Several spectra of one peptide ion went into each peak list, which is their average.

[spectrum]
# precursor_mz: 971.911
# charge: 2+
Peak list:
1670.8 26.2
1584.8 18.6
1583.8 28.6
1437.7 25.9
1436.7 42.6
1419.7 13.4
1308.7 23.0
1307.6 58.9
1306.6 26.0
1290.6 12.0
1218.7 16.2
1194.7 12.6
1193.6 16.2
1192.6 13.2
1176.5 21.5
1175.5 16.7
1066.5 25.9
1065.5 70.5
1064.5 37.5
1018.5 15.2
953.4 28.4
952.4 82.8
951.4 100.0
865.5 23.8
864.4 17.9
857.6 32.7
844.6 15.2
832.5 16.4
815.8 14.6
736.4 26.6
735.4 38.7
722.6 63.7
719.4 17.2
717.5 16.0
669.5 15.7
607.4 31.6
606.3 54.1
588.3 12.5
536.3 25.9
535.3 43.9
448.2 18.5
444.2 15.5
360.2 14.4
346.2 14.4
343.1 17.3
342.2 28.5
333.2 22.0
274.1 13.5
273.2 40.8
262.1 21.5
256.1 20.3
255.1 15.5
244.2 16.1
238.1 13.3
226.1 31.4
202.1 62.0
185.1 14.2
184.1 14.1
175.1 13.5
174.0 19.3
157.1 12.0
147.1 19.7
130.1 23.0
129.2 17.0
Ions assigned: y1 +K (147.1) | y2 +D (262.1) | y3 +A (333.2) | y4 +D (448.2) | y5 +S (535.3) | y6 +A (606.3) | y7 +E (735.4) | y8 +E (864.4) | y9 +S (951.4) | y10 +L (1064.5) | y11 +Q(+0.98) (1193.6) | y12 +N (1307.6) | y13 +E (1436.7) | y14 +F (1583.8) | y15 +S (1670.8) | b2 +NS (202.1) | b3 +A (273.2) | b4 +S (360.2) | y1-H2O (129.2) | y1-NH3 (130.1) | y2-H2O (244.2) | y11-H2O (1175.5) | y11-NH3 (1176.5) | y12-NH3 (1290.6) | y13-NH3 (1419.7) | b2-H2O (184.1) | b2-NH3 (185.1) | b3-H2O (255.1) | b3-NH3 (256.1) | b4-H2O (342.2) | y6-H2O or y11-H2O 2+ (588.3) | y11 iso1 (1194.7) | y12 iso1 (1308.7) | y13 iso1 (1437.7) | y14 iso1 (1584.8)
Peptide: NSASFENQ(+0.98)LSEEASDADK 0.60; or NSASFEN(+0.98)QLSEEASDADK 0.40

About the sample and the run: Species sampled: Zea mays. The peptide ions were fragmented by HCD. Expect fragment mass errors of up to 0.5 m/z.